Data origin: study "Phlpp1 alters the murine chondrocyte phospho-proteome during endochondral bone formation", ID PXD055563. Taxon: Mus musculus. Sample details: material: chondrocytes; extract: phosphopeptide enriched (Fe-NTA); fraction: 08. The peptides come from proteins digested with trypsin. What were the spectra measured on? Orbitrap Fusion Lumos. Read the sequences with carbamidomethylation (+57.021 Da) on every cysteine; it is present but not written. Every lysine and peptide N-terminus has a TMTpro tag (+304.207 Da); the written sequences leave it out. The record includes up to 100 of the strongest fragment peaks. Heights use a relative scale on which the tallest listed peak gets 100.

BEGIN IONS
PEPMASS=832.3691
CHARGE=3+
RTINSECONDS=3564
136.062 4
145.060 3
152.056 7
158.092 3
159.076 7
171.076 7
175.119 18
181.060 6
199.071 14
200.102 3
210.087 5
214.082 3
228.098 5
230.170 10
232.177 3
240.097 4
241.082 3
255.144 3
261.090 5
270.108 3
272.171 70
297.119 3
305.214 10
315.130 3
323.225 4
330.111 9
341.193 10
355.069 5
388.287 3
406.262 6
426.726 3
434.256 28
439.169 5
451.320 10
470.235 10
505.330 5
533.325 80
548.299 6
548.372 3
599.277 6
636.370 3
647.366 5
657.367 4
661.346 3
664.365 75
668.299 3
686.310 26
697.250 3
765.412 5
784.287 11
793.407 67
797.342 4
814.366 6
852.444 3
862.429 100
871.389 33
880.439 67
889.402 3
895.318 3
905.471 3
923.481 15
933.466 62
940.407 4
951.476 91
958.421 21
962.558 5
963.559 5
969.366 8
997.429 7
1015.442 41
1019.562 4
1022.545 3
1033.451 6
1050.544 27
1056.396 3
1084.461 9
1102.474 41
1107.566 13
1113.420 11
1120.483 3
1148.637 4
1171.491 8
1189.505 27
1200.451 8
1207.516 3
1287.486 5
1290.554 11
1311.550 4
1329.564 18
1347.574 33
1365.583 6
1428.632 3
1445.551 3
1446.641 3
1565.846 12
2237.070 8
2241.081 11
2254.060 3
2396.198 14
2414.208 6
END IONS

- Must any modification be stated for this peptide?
  Yes. Reportable: phosphorylation on S19.

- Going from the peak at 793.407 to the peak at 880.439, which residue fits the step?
  They sit 87.032 apart, and that matches serine (S) (residue mass 87.032).

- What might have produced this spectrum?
  EVMESAVGTSSGSGQSEES[Phospho]PR (0.99)

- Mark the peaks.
  y1 175.119
y2 272.171
y3 439.169
y5 697.250
y6 784.287
y8 969.366
y9 1056.396
y10 1113.420
y11 1200.451
y12 1287.486
y14 1445.551
b1 434.256
b2 533.325
b3 664.365
b4 793.407
b5 880.439
b6 951.476
b7 1050.544
b8 1107.566
y1-NH3 158.092
y2-NH3 255.144
y3-H3PO4 341.193
y4-H3PO4 470.235
y5-H3PO4 599.277
y6-H3PO4 686.310
y7-H3PO4 814.366
y7-NH3 895.318
y8-H3PO4 871.389
y9-H3PO4 958.421
y10-H3PO4 1015.442
y11-H3PO4 1102.474
y12-H3PO4 1189.505
y13-H3PO4 1290.554
y14-H3PO4 1347.574
y15-H3PO4 1446.641
b5-H2O 862.429
b6-H2O 933.466
a1 406.262
a2 505.330
a3 636.370
a4 765.412
a5 852.444
a6 923.481
a7 1022.545
internal-SG 145.060
internal-SA 159.076
internal-ME 261.090
tag ion 305.214